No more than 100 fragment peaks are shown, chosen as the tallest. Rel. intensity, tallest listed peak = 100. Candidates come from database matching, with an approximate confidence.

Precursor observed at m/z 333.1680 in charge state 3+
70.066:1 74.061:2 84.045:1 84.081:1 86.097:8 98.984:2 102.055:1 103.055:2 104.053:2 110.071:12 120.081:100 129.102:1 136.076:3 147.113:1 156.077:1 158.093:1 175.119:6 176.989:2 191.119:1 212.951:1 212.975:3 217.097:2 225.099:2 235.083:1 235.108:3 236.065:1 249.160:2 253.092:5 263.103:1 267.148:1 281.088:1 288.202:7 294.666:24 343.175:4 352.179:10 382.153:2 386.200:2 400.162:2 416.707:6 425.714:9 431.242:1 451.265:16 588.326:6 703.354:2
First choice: FFDHYIR (99%)
Mods: none
Precursor mass error: +0.4 ppm
Intensity explained: 87%
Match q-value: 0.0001
Observed mass: 996.482 Da
Annotation:
ion	m/z
imm. L/I	86.097
imm. H	110.071
imm. F	120.081
imm. Y	136.076
y1-17	158.093
y1	175.119
internal DH-28	225.099
internal FD-28	235.108
internal DH	253.092
internal FD	263.103
a2	267.148
y2	288.202
y4(2+)	294.666
y5-18(2+)	343.175
y5(2+)	352.179
internal FDH	400.162
y6-18(2+)	416.707
y6(2+)	425.714
y3	451.265
y4	588.326
y5	703.354

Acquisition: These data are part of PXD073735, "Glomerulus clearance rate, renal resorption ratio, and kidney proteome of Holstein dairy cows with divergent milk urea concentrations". Material from Bos taurus was analysed. The sample: strain: German Holstein; material: kidney cortex and medulla; medium: total mixed ration, 15% crude protein. The peptides come from proteins digested with trypsin. Note that the instrument was Q Exactive HF.